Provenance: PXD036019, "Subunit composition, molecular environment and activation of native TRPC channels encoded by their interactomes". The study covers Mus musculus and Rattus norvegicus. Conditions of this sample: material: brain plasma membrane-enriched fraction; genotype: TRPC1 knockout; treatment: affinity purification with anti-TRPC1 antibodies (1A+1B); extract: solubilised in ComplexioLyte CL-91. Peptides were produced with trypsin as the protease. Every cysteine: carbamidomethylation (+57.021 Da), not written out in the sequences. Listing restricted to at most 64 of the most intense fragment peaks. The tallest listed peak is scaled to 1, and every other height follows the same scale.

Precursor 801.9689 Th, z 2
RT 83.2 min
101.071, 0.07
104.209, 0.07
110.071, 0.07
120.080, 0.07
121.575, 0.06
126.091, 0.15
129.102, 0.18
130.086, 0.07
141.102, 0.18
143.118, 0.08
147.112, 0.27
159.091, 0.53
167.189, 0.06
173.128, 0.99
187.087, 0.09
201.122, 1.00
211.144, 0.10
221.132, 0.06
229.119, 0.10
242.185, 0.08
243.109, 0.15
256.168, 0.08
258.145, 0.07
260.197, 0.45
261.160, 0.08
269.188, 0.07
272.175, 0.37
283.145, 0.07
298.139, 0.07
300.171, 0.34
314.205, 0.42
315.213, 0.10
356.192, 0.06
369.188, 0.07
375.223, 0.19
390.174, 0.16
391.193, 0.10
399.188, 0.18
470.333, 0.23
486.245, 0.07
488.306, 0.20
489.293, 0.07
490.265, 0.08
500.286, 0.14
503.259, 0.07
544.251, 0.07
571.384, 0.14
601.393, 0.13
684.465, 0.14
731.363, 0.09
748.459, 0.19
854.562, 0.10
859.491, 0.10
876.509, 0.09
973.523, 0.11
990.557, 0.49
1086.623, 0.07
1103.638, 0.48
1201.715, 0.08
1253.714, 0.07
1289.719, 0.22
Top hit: SILWLNQFLLDLK
Probability correct: 0.50
Next best: SILWLNQFILDLK 0.50
These differ only by I and L, which have the same mass.
Labelled peaks for the first candidate: immonium Q 101.071 | immonium F 120.080 | y1-H2O 129.102 | y1-NH3 130.086 | y1 147.112 | immonium W 159.091 | a2 173.128 | b2 201.122 | internal LD 229.119 | y2-H2O 242.185 | internal NQ 243.109 | y2 260.197 | internal FL 261.160 | internal LW-CO 272.175 | internal LW 300.171 | b3 314.205 | b3 isotope 315.213 | internal LNQ 356.192 | y3 375.223 | internal NQF 390.174 | y4 488.306 | b4 500.286 | internal LNQF 503.259 | y5 601.393 | y6 748.459 | y7-NH3 859.491 | y7 876.509 | y8-NH3 973.523 | y8 990.557 | y9-NH3 1086.623 | y9 1103.638 | y10 1289.719